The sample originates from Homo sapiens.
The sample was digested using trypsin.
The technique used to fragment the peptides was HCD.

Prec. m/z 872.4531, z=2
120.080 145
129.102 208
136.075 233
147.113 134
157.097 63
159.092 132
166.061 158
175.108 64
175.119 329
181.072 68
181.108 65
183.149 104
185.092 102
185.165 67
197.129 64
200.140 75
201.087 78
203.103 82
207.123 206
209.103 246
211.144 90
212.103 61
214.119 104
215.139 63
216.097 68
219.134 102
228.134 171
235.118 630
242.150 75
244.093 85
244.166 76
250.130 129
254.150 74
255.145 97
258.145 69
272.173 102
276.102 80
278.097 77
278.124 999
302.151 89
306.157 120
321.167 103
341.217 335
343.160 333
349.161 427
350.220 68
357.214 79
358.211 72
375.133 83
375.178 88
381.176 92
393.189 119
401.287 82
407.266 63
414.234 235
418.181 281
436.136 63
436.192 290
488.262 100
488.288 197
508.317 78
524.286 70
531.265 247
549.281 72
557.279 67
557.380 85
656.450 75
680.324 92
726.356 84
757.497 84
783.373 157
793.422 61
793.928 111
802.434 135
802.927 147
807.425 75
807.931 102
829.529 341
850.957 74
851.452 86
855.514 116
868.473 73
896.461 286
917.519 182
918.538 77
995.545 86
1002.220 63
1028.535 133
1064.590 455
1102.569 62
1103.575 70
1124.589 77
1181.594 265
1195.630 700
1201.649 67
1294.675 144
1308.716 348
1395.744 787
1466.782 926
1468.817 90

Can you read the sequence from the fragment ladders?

The precursor m/z of 872.4531 at charge 2+ translates to a neutral mass of 1742.892 Da.

Starting from water plus a proton (19.018), the y series reads from the C-terminus:
y1 175.119: +156.101 = R
y3 401.287: +226.168 = possibly L/I + L/I
y(n) 557.380: +156.093 = a gap that fits R, or G + V (order open)
y(n) 656.450: +99.070 = V
y(n) 757.497: +101.047 = T
y(n) 917.519: +160.022 = C(+57.02)
y(n) 1064.590: +147.071 = F
y(n) 1195.630: +131.040 = M
y(n) 1308.716: +113.086 = L/I
y(n) 1395.744: +87.028 = S
y(n) 1466.782: +71.038 = A
Last y -> MH+ (whole peptide): 277.12 = a gap that fits N + Y (order open)

b ladder, starting at 1.007 for a proton, read from the N-terminus:
b2 278.124: +277.117 = a gap that fits N + Y (order open)
b3 349.161: +71.037 = A
b4 436.192: +87.031 = S
b5 549.281: +113.089 = L/I

These singly charged ions give only part of the sequence: [277.117]ASLMFC[+57.0215]TV[156.093][226.168]R. I and L are not distinguished.

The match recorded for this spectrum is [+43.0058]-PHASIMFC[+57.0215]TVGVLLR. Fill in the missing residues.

The gap of 277.117 is [+43.0058]-PH, calculated 277.117.
The gap of 156.093 is GV, calculated 156.090.
The gap of 226.168 is LL, calculated 226.168.
The whole peptide comes to 1742.896 Da, against 1742.892 measured.

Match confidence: 99%
Ion assignments: 175.119: y1, 401.287: y3, 557.380: y5, 656.450: y6, 757.497: y7, 917.519: y8, 1064.590: y9, 1195.630: y10, 1308.716: y11, 1395.744: y12, 1466.782: y13, 278.124: b2, 349.161: b3, 436.192: b4, 549.281: b5, 524.286: y9-17^2+, 793.422: y14-18^2+, 418.181: b4-18, 531.265: b5-18, 250.130: a2, 321.167: a3, 129.102: internal-VG-28, 157.097: internal-VG, 181.108: internal-HA-28, 209.103: internal-HA, 258.145: internal-TVG, 357.214: internal-TVGV, 120.080: immonium F, 793.928: y14-18^2+ iso1